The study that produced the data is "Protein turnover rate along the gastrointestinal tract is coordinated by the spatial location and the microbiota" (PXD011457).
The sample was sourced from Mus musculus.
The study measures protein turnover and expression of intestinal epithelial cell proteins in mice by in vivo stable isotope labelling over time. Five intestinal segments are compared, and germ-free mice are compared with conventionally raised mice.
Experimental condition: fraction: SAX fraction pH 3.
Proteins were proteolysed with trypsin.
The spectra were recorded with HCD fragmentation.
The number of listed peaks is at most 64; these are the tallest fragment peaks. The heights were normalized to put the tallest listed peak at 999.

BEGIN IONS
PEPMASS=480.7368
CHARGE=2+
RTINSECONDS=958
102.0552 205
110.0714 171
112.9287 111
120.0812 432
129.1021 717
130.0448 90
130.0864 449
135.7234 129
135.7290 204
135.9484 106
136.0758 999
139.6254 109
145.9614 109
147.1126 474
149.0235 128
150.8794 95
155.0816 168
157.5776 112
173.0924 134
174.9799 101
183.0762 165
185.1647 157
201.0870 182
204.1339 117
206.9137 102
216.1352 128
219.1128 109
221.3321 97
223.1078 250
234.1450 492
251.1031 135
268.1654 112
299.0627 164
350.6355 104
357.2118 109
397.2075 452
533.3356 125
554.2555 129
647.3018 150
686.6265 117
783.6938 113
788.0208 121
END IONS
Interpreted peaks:
147.1126,y(1) +K
234.1450,y(2) +S
397.2075,y(3) +Y
647.3018,y(5) +SY
201.0870,b(2) +EA
129.1021,y(1)-H2O
130.0864,y(1)-NH3
216.1352,y(2)-H2O
183.0762,b(2)-H2O
102.0552,a(1)
173.0924,a(2)
223.1078,int. SY-CO
251.1031,int. SY
136.0758,imm Y
Ranked matches: {"EAISYYSK": 0.99}
Modified residues: none | Molecular formula: C44H65N9O15 | Theoretical neutral mass: 959.4600 Da | Source protein: Trafficking protein particle complex subunit 9 (Trappc9, Q3U0M1) | Species: Mus musculus | Observed mass: 959.459 Da